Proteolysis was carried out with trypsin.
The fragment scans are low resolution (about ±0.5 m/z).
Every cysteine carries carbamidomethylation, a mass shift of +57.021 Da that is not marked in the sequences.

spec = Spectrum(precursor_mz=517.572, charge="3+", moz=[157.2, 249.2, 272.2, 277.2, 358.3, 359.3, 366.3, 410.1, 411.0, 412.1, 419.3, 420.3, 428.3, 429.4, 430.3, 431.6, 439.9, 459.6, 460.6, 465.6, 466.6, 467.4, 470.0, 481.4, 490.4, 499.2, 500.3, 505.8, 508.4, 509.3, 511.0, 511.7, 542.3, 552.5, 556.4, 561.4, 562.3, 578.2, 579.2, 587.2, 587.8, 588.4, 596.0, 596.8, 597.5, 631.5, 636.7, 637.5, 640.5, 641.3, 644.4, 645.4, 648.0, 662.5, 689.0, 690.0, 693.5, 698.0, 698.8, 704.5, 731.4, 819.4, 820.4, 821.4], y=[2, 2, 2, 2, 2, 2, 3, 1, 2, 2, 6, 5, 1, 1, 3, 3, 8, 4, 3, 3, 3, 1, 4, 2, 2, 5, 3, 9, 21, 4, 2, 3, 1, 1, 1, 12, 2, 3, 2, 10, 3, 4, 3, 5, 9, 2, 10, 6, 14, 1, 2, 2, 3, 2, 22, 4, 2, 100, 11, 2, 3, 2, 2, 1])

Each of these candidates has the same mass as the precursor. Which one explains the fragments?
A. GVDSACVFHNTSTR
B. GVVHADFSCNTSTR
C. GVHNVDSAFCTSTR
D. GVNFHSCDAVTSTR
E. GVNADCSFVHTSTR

The answer is A. Ion matches (b and y): 13 for A, 6 for B, 4 for C, 5 for D and 6 for E.

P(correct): 0.99
Interpreted peaks: 698.0 [y12++], 689.0 [b13++ or y12-H2O++], 640.5 [y11++], 561.4 [y9++], 596.8 [y10++], 578.2 [y5], 430.3 [b5], 272.2 [b3]